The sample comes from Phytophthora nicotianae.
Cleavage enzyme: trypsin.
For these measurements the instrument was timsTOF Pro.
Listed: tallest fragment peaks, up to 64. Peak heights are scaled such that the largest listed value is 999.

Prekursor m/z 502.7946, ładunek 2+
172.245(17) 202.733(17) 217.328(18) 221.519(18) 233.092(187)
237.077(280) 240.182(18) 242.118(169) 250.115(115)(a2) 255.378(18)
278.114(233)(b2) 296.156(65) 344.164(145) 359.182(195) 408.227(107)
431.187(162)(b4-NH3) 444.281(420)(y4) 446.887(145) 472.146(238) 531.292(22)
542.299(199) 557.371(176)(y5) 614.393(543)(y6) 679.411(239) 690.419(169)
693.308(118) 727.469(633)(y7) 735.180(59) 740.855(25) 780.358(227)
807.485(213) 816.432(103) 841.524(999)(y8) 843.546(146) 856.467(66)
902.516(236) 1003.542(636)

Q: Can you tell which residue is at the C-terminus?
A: The residue is lysine (K).

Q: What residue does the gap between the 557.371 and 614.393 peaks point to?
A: The two peaks differ by 57.022; this matches glycine (G), residue mass 57.021.

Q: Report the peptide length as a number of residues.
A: A total of 9 residues.

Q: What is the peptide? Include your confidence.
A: YNLGLPVTK (prob. 99%)

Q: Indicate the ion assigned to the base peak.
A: For m/z 841.524, the assignment is y8: the last 8 residues (NLGLPVTK), charge 1+.

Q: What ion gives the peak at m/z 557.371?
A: The ion y5 accounts for m/z 557.371: the last 5 residues (LPVTK), charge 1+.

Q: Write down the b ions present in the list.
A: b2.